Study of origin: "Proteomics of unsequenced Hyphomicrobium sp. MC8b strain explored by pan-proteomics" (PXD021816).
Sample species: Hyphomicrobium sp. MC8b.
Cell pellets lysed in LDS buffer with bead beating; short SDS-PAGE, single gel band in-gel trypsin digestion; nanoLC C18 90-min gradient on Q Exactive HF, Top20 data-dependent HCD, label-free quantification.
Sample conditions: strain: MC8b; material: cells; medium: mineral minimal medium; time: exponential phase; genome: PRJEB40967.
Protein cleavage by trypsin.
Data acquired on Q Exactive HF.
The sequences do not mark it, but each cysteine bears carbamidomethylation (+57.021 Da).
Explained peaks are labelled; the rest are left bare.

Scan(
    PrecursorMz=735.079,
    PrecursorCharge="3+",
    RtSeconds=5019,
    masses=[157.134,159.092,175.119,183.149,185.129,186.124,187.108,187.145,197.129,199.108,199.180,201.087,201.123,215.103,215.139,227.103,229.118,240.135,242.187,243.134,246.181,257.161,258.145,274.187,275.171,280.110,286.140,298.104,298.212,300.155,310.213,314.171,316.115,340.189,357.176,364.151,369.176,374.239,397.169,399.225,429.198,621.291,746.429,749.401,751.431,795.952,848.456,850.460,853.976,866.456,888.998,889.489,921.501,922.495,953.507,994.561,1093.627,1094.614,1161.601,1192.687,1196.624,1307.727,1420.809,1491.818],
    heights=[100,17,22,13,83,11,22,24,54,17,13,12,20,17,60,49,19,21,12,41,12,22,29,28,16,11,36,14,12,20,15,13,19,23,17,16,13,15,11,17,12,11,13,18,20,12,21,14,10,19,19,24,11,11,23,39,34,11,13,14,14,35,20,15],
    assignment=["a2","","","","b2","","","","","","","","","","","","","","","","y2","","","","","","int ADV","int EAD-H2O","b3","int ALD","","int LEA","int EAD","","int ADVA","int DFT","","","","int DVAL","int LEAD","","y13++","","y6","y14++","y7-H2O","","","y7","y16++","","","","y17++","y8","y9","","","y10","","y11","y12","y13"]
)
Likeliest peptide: ALLEADVALDVVKDFTEKVK, probability 99%
Mods: none | Formula: C100H167N23O32 | Bond coverage: 13 of 19 | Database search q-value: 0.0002 | Measured neutral mass: 2202.215 Da | Residues whose order the peaks leave open: A1-L2, A5-D6, F15-K18, V19-K20